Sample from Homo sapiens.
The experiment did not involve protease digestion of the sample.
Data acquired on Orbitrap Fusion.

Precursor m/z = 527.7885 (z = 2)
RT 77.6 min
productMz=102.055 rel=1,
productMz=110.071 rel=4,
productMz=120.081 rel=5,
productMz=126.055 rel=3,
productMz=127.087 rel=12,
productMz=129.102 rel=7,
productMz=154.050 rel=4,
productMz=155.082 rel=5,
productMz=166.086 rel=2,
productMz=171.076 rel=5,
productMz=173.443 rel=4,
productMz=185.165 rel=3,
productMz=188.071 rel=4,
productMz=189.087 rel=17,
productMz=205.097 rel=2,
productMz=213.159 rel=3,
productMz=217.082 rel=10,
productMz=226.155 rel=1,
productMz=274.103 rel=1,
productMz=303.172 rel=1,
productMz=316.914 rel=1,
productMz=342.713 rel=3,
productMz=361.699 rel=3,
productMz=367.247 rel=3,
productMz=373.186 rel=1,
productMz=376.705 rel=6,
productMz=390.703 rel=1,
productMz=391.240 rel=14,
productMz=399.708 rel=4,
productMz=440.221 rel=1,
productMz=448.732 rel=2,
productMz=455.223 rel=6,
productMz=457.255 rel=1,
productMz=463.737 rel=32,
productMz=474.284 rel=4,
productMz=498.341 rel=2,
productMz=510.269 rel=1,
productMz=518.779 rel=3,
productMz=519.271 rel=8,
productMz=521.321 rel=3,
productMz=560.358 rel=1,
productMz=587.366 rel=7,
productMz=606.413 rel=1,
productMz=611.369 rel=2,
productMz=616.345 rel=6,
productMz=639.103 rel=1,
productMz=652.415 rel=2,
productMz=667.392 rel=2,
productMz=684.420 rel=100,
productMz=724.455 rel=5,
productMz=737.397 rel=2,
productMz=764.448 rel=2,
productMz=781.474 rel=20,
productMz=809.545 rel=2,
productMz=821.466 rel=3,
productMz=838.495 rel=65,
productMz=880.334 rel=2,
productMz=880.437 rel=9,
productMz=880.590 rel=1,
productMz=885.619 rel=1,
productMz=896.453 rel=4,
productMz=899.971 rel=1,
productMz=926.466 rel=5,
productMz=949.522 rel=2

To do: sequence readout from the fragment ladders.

The 2+ precursor at m/z 527.7885 corresponds to a neutral mass of 1053.562 Da.

Take water plus a proton (19.018) as the start and read the y series from the C-terminus:
y1 205.097: +186.079 = W
y3 474.284: +269.187 = a gap consistent with L/I + R
y4 587.366: +113.082 = L/I
y5 684.420: +97.054 = P
y6 781.474: +97.054 = P
y7 838.495: +57.021 = G
Step from the final y ion to the whole peptide (MH+): 216.07 = a gap consistent with C + L/I, or D + T, or E + S

b-ion ladder, read starting at the N-terminus, from a single proton (1.007):
b2 217.082: +216.075 = a gap consistent with C + L/I, or D + T, or E + S
b3 274.103: +57.021 = G
b? 737.397: +463.294 = a gap of unknown composition
Gap between the last b ion and the whole peptide (MH+, less water): 299.16 = a gap consistent with L/I + W

Between the cleavages of b 737.397 and y 474.284, by the precursor mass: 156.10 = R
Between the cleavages of b 737.397 and y 205.097, by the precursor mass: 113.08 = L/I

Combined: (216.075 Da)GPPLRLW. These steps give only the mass of each gap. Any L could be I.

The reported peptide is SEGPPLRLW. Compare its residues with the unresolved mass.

Gap 216.075 -> SE (216.075)
Calculated mass 1053.561 Da; observed 1053.562 Da.

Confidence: near certain
Peak identities:
- 102.055: E immonium
- 127.087: int GP-CO
- 155.082: int GP
- 189.087: a2
- 205.097: y1
- 217.082: b2
- 274.103: b3
- 342.713: y5^2+
- 367.247: int PLR
- 391.240: y6^2+
- 457.255: y3-NH3
- 474.284: y3
- 518.779: parent-H2O^2+
- 519.271: parent-NH3^2+
- 587.366: y4
- 667.392: y5-NH3
- 684.420: y5
- 737.397: b7
- 764.448: y6-NH3
- 781.474: y6
- 821.466: y7-NH3
- 838.495: y7
- 949.522: y8-H2O